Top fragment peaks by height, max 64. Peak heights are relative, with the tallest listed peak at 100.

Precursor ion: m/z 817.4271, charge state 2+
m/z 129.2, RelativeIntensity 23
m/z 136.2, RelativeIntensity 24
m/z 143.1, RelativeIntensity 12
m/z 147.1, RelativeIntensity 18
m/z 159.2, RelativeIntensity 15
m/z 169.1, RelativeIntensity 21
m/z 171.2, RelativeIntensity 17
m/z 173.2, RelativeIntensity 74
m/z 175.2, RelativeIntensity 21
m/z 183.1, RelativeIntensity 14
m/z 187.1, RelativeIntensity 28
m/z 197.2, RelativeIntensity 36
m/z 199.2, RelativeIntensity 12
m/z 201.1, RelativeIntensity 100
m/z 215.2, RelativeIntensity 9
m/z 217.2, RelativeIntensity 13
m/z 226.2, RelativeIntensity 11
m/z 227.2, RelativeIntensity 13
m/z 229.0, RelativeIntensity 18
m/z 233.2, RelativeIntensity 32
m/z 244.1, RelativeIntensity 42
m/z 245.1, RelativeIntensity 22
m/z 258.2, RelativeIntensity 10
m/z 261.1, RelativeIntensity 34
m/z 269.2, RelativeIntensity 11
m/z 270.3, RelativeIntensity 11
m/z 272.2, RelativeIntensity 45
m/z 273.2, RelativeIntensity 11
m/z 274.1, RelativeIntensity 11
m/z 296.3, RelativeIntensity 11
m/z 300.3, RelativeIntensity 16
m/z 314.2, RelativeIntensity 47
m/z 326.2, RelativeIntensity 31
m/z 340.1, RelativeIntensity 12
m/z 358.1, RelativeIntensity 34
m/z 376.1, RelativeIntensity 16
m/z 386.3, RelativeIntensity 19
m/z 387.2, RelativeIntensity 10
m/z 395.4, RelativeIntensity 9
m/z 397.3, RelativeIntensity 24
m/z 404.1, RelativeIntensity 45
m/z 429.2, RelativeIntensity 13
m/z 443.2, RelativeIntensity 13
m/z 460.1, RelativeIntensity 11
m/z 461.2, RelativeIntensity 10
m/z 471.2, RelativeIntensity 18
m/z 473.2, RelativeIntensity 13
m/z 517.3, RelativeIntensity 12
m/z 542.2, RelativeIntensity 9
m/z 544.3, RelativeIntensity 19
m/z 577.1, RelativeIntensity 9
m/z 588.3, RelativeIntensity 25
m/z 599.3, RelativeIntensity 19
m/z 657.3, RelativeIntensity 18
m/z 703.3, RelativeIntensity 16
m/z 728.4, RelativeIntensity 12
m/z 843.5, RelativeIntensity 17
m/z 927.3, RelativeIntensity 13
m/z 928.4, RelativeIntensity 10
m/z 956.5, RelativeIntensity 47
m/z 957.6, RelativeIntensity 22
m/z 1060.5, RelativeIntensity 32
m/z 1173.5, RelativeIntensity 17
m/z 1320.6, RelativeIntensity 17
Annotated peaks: y1 +K (147.1); y2 +P (244.1); y3 +C(cam) (404.1); y4 +L (517.3); y5 +A (588.3); y6 +D (703.3); y8++ +EL (473.2); y9 +D (1060.5); y10 +I (1173.5); y11 +F (1320.6); b2 +SI (201.1); b3 +I (314.2); y2-H2O (226.2); b2-H2O (183.1); b3-H2O (296.3); b4-H2O (443.2); a2 (173.2)
Shortlist:
1. SIIFIDELDALC(cam)PK | 0.99
Modifications: carbamidomethylation on C12; Monoisotopic mass: 1632.8433 Da; Matched intensity: 37%; Organism: Homo sapiens; Observed mass: 1632.840 Da; Termini: one end was not made by the enzyme

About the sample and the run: The sample originates from Homo sapiens. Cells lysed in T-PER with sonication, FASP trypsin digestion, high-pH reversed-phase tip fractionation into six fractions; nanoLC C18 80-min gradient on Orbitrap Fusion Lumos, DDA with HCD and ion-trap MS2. Sample conditions: run type: fraction series; strain: HCCLM3; material: cultured cells; health: hepatocellular carcinoma; medium: DMEM with 10% fetal bovine serum; extract: whole-cell lysate tryptic peptides, high-pH reversed-phase fractionated; fraction: 5. The proteins had been digested by trypsin. The spectra were recorded with HCD fragmentation. Fragment m/z values are accurate only to about 0.5.